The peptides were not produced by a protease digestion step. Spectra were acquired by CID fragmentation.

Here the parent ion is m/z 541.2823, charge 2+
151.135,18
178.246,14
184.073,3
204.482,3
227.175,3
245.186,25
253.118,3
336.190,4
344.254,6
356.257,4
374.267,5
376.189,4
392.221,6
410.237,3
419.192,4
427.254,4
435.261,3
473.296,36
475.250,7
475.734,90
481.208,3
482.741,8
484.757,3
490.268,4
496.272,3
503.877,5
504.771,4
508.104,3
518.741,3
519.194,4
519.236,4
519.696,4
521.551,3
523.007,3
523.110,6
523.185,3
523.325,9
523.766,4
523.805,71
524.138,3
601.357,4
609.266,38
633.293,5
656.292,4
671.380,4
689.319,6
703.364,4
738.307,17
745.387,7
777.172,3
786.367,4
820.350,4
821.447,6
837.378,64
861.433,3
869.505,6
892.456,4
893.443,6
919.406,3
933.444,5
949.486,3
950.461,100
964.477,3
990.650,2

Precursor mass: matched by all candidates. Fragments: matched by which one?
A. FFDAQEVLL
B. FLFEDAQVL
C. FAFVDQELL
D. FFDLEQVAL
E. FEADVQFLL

A, i.e. FFDAQEVLL.

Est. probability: 99%
Annotated peaks: 245.186 y2, 344.254 y3, 473.296 y4, 601.357 y5, 481.208 b4, 609.266 b5, 738.307 b6, 837.378 b7, 950.461 b8, 227.175 y2-H2O, 820.350 b7-NH3